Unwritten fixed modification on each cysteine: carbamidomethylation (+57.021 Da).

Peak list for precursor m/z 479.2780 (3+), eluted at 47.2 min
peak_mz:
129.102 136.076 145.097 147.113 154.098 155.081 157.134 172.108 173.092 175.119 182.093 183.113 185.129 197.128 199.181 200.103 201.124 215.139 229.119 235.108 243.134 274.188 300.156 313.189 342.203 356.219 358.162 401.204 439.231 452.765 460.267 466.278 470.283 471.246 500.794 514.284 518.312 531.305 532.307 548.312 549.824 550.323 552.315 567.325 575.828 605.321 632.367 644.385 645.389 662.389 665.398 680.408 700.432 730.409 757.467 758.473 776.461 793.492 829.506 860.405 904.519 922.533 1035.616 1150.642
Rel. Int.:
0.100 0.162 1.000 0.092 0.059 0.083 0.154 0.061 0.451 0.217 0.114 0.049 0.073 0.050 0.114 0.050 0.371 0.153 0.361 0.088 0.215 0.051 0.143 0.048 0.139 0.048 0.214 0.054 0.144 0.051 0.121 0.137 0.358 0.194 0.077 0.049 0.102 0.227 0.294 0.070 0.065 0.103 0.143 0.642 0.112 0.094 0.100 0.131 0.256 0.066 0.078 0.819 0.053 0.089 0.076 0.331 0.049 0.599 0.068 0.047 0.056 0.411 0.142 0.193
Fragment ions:
y1 +K	147.11
y3 +YR	466.28
y4 +T	567.33
y5 +L	680.41
y6 +I	793.49
y7 +E	922.53
y8 +L	1035.62
y8++	518.31
y9 +D	1150.64
y9++	575.83
y10++ +L	632.37
b2 +TA	173.09
b4 +LD	401.20
b5 +L	514.28
y1-H2O	129.10
y5-H2O	662.39
y6-NH3	776.46
y7-H2O	904.52
y7-H2O++	452.77
b2-H2O	155.08
a2	145.10
internal AL-CO	157.13
internal AL	185.13
internal LT-H2O	197.13
internal LD-CO	201.12
internal LT	215.14
internal LD	229.12
internal LE	243.13
internal ALD	300.16
internal LDL	342.20
internal LEI	356.22
internal DLE	358.16
internal LDLE	471.25
Y immonium	136.08
Hits:
#1 TALDLEILTYRK, probability 99%
PTMs: none | Formula: C65H110N16O20 | Monoisotopic mass: 1434.8082 Da | Mass error: +2.7 ppm | Matched intensity: 67% | Bond coverage: 9 of 11 | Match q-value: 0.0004 | Neutral mass: 1434.812 Da | Order not fixed by the main ion series: T1-A2, Y10-R11

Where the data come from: The digestion used trypsin. MS/MS acquired on Orbitrap Fusion Lumos.